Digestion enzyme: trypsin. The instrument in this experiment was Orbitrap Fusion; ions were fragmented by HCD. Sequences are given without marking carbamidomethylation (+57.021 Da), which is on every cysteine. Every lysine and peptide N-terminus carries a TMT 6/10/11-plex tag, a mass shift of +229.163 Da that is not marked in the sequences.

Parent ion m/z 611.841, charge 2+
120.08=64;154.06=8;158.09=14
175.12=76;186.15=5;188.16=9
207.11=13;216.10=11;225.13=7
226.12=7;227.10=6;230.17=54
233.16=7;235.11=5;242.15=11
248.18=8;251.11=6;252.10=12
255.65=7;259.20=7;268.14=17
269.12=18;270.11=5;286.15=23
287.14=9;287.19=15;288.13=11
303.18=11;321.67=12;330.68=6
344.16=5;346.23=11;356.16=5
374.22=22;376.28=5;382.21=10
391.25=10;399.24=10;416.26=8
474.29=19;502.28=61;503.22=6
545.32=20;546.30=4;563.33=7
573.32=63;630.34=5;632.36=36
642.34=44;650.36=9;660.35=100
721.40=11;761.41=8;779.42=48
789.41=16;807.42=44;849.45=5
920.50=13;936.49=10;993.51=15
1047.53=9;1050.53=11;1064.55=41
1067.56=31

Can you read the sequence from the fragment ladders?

Precursor at m/z 611.841 and 2+, hence neutral mass 1221.667 Da.

y series, C-terminal residue first, counted from water plus a proton (19.018):
y1 175.12: +156.10 = R
y2 303.18: +128.06 = Q
y3 416.26: +113.08 = L/I
y4 563.33: +147.07 = F
y5 650.36: +87.03 = S
y6 721.40: +71.04 = A
y7 849.45: +128.05 = Q
y8 936.49: +87.04 = S
Last y ion to whole peptide (MH+): 286.18 = G with the terminal +229.16

b ions in order from the N-terminus, measured from a proton (1.007):
b1 287.19: +286.18 = G with the terminal +229.16
b2 374.22: +87.03 = S
b3 502.28: +128.06 = Q
b4 573.32: +71.04 = A
b5 660.35: +87.03 = S
b6 807.42: +147.07 = F
b7 920.50: +113.08 = L/I
Step from the last b ion to MH+ less water: 284.16 = maybe Q + R; order not shown

The spectrum matches GSQASFLQR, whose calculated mass is 1221.667 Da. Telling L from I takes more than these masses.

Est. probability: 99%
Labelled peaks: 175.12 [y1]; 303.18 [y2]; 416.26 [y3]; 563.33 [y4]; 650.36 [y5]; 721.40 [y6]; 849.45 [y7]; 936.49 [y8]; 287.19 [b1]; 374.22 [b2]; 502.28 [b3]; 573.32 [b4]; 660.35 [b5]; 807.42 [b6]; 920.50 [b7]; 158.09 [y1-NH3]; 286.15 [y2-NH3]; 399.24 [y3-NH3]; 546.30 [y4-NH3]; 632.36 [y5-H2O]; 642.34 [b5-H2O]; 789.41 [b6-H2O]; 259.20 [a1]; 346.23 [a2]; 474.29 [a3]; 545.32 [a4]; 779.42 [a6]; 207.11 [SF-CO internal]; 216.10 [SQ internal]; 235.11 [SF internal]; 242.15 [LQ internal]; 269.12 [SQA-H2O internal]; 287.14 [SQA internal]; 120.08 [immonium F]; 230.17 [whole tag]